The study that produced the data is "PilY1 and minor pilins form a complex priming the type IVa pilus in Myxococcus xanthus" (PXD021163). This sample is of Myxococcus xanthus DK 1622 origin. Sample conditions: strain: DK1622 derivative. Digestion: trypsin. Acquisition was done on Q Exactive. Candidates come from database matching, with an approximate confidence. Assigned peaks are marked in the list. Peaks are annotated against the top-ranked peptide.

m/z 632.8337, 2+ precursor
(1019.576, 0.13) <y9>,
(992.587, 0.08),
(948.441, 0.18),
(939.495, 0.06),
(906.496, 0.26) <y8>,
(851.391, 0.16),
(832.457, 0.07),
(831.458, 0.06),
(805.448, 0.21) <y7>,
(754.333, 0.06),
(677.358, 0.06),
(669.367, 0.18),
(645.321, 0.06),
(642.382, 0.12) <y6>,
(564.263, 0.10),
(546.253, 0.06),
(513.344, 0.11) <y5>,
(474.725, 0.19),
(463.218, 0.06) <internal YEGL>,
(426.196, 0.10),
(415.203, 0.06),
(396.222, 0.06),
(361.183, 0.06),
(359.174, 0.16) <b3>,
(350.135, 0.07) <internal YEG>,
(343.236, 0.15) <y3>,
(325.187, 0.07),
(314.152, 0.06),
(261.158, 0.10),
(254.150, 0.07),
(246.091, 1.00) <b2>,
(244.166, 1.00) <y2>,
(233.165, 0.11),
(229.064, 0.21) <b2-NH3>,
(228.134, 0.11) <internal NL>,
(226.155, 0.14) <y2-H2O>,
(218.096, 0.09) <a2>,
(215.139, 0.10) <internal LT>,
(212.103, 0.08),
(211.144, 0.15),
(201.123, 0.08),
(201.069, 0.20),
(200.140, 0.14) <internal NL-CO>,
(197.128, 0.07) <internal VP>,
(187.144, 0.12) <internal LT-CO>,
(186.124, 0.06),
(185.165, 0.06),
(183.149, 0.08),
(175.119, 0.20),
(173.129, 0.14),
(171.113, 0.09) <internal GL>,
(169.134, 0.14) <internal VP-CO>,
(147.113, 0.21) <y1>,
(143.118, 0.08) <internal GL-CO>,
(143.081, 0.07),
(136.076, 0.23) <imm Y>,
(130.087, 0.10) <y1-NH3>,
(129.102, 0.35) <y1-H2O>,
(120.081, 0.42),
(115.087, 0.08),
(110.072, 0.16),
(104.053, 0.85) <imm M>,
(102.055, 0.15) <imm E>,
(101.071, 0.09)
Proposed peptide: MNLTYEGLVPK (confidence 99%)
PTMs: none
Elemental formula: C57H93N13O17S
Share of listed intensity explained: 63%
Bonds covered: 8 of 10
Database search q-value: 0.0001
Protein: UvrABC system protein A (snorO, Q1D8L1)
Position in protein: 217-227
Taxon: Myxococcus xanthus
Residues the ladder does not order: M1-N2, G7-L8